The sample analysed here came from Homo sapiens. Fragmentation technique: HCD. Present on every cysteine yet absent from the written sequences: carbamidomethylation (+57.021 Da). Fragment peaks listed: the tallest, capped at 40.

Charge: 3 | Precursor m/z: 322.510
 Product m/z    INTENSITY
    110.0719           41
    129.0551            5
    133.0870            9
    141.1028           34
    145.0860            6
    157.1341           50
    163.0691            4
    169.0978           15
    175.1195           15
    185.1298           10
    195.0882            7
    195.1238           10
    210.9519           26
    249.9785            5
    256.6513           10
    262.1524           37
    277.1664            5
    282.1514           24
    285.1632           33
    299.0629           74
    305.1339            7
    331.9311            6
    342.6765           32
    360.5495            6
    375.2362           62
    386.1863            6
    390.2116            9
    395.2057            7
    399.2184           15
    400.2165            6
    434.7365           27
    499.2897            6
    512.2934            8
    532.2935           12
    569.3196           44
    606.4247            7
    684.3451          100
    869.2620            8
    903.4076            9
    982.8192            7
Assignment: PALDGHLSR
Estimated confidence: fairly confident
Mods: none | Monoisotopic mass: 964.5090 Da | Explained intensity: 69% | Bonds covered: 8 of 8 | Protein's organism: Homo sapiens
Annotated peaks:
- 175.1195: y1
- 262.1524: y2
- 375.2362: y3
- 512.2934: y4
- 256.6513: y4(2+)
- 569.3196: y5
- 285.1632: y5(2+)
- 684.3451: y6
- 342.6765: y6(2+)
- 399.2184: y7(2+)
- 434.7365: y8(2+)
- 169.0978: b2
- 390.2116: y7-H2O(2+)
- 141.1028: a2
- 157.1341: internal-AL-CO
- 185.1298: internal-AL
- 195.0882: internal-GH
- 395.2057: internal-GHLS
- 110.0719: imm(H)